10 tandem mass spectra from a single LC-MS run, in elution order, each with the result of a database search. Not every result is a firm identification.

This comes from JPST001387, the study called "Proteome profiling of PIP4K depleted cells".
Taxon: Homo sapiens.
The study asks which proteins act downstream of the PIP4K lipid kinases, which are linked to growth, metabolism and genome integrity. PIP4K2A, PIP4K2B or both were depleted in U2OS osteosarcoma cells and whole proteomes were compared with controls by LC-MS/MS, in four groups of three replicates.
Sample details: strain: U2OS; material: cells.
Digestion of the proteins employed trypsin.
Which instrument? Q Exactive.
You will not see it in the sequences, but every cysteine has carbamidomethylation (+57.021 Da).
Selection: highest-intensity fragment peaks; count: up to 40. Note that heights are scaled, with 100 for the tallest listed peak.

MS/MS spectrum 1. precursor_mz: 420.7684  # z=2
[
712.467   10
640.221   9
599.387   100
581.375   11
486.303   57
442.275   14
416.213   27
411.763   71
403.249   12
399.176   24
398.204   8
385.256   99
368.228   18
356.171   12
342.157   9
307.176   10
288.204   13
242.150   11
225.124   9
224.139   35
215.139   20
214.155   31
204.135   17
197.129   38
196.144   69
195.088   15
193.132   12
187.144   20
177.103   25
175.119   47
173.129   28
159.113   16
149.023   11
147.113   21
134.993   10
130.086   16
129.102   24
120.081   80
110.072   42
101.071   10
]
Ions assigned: a1 at 101.071; y1 at 175.119; int LT-CO at 187.144; int LT-H2O at 197.129; a2 at 214.155; int LT at 215.139; b2-H2O at 224.139; b2-NH3 at 225.124; b2 at 242.150; y2 at 288.204; y3-NH3 at 368.228; y3 at 385.256; prec-H2O++ at 411.763; y4 at 486.303; y5-H2O at 581.375; y5 at 599.387; y6 at 712.467
Peptide: QLLTPLR (0.99)
Cleavages seen: 6 of 6
Taxon: Escherichia coli

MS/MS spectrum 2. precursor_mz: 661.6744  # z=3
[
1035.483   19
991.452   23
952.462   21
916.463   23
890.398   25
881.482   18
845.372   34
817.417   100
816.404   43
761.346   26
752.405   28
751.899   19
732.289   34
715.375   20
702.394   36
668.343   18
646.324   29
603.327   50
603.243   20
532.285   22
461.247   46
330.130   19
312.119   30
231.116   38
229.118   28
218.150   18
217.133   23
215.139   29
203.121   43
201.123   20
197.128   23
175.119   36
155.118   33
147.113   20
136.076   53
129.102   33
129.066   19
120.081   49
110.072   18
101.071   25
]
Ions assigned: a1 at 101.071; imm H at 110.072; y1 at 175.119; b4-NH3 at 461.247; y5 at 603.327; y6 at 702.394; y7 at 817.417; b8 at 952.462; b9-H2O at 1035.483
Peptide: QIHVIDMDTIDVSNLNR (0.90)
Cleavages seen: 5 of 16
Taxon: Homo sapiens

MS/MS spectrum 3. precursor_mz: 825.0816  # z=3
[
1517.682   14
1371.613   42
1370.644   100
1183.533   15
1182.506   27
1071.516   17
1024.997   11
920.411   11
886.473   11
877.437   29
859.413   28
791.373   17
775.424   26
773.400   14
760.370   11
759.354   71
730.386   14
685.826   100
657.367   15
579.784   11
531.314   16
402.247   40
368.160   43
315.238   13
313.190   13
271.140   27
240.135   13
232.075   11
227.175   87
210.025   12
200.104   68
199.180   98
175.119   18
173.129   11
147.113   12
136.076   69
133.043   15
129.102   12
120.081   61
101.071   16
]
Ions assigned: imm Q at 101.071; imm F at 120.081; imm C(cam) at 133.043; y1 at 175.119; a2 at 199.180; int AQ at 200.104; b2 at 227.175; int AC at 232.075; int AQA at 271.140; int IAQ at 313.190; y3 at 402.247; y10++ at 579.784; y12++ at 685.826; y6 at 730.386; y13++ at 759.354; y15++ at 859.413; y7 at 877.437; y9 at 1071.516; y12 at 1370.644
Peptide: LIAQACVSIFPDSGHFNVDNIR (0.90)
Cleavages seen: 10 of 21
Taxon: Homo sapiens

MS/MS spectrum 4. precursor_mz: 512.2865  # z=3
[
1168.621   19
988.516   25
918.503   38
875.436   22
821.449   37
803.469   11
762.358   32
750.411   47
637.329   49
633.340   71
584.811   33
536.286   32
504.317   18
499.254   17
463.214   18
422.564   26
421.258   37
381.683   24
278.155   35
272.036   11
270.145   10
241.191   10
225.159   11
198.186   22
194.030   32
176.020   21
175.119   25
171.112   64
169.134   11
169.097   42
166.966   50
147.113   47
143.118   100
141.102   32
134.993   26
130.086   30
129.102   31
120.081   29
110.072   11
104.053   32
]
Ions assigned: imm M at 104.053; imm H at 110.072; y1-H2O at 129.102; y1-NH3 at 130.086; a2 at 143.118; y1 at 147.113; b2 at 171.112; y2 at 278.155; y11+++ at 422.564; int PPMH at 463.214; y4 at 504.317; y9++ at 536.286; y10++ at 584.811; y11++ at 633.340; y7 at 803.469; y10 at 1168.621
Peptide: GLVPPMHLADILMK (0.99)
Cleavages seen: 8 of 13
Taxon: Homo sapiens

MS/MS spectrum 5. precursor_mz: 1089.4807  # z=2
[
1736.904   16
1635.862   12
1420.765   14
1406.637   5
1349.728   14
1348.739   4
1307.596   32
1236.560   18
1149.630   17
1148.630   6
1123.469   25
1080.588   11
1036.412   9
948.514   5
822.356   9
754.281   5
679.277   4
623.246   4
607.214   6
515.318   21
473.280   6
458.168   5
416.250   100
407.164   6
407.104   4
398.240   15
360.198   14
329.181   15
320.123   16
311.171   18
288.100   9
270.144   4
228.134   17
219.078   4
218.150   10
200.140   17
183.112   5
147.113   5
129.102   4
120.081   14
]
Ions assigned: no assignments
Peptide: no reliable match

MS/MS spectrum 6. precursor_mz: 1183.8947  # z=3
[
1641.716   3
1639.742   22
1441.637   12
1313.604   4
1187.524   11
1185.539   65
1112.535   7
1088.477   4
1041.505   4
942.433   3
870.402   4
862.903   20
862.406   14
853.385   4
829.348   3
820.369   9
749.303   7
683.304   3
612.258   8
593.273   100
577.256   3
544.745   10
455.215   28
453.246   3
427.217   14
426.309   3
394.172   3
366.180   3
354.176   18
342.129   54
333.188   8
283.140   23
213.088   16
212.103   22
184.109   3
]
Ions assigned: no assignments
Peptide: unassigned

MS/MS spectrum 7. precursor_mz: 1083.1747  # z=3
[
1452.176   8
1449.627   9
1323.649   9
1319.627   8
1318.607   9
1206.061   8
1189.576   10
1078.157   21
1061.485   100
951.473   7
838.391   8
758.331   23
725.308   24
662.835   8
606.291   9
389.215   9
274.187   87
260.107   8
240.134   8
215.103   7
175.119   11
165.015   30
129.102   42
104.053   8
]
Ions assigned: imm M at 104.053; y1 at 175.119; b2 at 215.103; int MQ at 260.107; y2 at 274.187; y3 at 389.215; b6 at 725.308; b7 at 838.391; b8 at 951.473; y10 at 1061.485; y11 at 1189.576
Peptide: DVMQNHLLQM[Oxidation]LCLVAM[Oxidation]EKPASTNSDDVR (0.90)
Cleavages seen: 9 of 27
Taxon: Homo sapiens

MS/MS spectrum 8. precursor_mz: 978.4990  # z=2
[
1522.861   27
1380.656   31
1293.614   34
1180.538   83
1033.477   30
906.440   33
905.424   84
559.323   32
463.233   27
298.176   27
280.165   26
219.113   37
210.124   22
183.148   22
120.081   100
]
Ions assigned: imm F at 120.081; b2 at 219.113; b4 at 463.233; y5 at 559.323; y9 at 905.424; y10 at 1033.477; y11 at 1180.538; y12 at 1293.614; y13 at 1380.656
Peptide: FAFPLSLFQGSSDGVEVR (0.90)
Cleavages seen: 8 of 17
Taxon: Homo sapiens

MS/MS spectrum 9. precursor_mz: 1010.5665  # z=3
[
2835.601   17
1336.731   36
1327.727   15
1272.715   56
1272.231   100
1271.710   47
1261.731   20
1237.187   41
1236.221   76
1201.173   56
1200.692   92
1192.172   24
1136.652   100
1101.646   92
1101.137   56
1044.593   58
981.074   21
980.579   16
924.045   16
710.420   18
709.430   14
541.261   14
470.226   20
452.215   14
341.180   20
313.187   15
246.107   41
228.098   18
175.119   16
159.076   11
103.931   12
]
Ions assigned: b2 at 159.076; y1 at 175.119; b3-H2O at 228.098; b3 at 246.107; int QAL at 313.187; b4-H2O at 341.180; b5-H2O at 470.226; b6-H2O at 541.261; y12++ at 709.430; y6 at 710.420; y17++ at 980.579; y17++ 13C at 981.074; y18++ at 1044.593; y19++ at 1101.137; y19++ 13C at 1101.646; y20++ at 1136.652; y21-NH3++ at 1192.172; y21++ at 1200.692; y22++ at 1236.221; y11 at 1261.731; y23++ at 1271.710; y24-NH3++ at 1327.727
Peptide: TGSLEAAQALQNLALMRPELVIPPVLER (0.90)
Cleavages seen: 13 of 27
Taxon: Homo sapiens

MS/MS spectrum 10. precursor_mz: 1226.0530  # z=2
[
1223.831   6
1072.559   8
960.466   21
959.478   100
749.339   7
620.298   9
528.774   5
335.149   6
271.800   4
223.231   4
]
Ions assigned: y2 at 335.149; b9 at 959.478
Peptide: EGPPAHKLEM[Oxidation]PRQPDCQECR (0.60)